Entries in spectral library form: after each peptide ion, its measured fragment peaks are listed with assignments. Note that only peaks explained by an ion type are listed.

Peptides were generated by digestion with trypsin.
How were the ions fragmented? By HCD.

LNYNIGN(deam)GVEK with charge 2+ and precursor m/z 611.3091
129.102  227 y1-H2O
130.086  50 y1-NH3
136.076  377 Imm-Y
147.112  201 y1
200.139  190 a2
201.122  49 internal-VE-CO
211.107  267 b2-NH3
228.134  874 b2
229.117  35 internal-VE
250.118  140 internal-NY-CO
258.143  167 y2-H2O
276.155  164 y2
278.113  256 internal-NY
391.196  122 b3
392.154  52 internal-NYN
432.245  399 y4
488.213  54 b4-NH3
505.240  107 b4
547.272  132 y5
604.292  1000 y6
717.380  444 y7
814.386  47 y8-NH3
831.420  559 y8
994.483  825 y9
1108.521  258 y10
Confidence: 99%

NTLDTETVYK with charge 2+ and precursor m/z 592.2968
129.102  272 y1-H2O
130.086  98 y1-NH3
136.076  175 Imm-Y
147.113  209 y1
173.128  42 internal-TV-CO
187.144  186 internal-TL-CO
188.103  602 a2
197.129  114 internal-TL-H2O
198.087  193 b2-H2O
199.071  49 b2-NH3
201.123  87 internal-TV
215.139  62 internal-TL
216.098  486 b2
229.117  70 internal-LD
231.097  40 internal-TE
310.176  365 y2
311.172  135 b3-H2O
312.153  69 b3-NH3
329.182  64 b3
330.165  39 internal-TLD
409.245  107 y3
447.172  56 internal-DTET
510.294  175 y4
528.229  182 b5-NH3
583.285  77 prec-H2O 2+
639.336  94 y5
740.383  345 y6
837.400  120 y7-H2O
855.409  1000 y7
950.482  71 y8-H2O
968.493  825 y8
1069.534  49 y9
Confidence: 99%